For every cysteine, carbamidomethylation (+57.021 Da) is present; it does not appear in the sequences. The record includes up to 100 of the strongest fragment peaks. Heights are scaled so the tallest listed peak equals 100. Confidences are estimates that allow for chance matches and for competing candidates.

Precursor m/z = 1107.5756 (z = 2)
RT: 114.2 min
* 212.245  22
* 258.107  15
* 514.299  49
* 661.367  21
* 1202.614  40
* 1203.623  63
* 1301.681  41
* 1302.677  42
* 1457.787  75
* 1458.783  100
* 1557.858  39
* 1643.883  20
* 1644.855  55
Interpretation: EAGEALSVGVVGNAAEVFPELR
Probability: 0.90
Other contenders: n/a
Modifications: none
Chemical formula: C97H156N26O33
Mass error: +1.7 ppm
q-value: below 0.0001
Order not shown by the fragments: E1-G3, E4-L6, S7-V8, G9-V10, G12-V17, P19-R22
Labelled peaks: {"b3": 258.107, "y4": 514.299, "y5": 661.367, "y11": 1202.614, "y12": 1301.681, "y12 isotope": 1302.677, "y14": 1457.787, "y14 isotope": 1458.783, "y16": 1643.883}

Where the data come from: The sample comes from Microbacterium sp. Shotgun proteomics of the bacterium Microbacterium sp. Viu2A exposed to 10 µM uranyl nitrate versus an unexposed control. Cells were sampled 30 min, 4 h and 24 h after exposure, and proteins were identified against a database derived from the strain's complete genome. Conditions of this sample: strain: Viu2A. The proteins underwent trypsin digestion. Run on Q Exactive HF.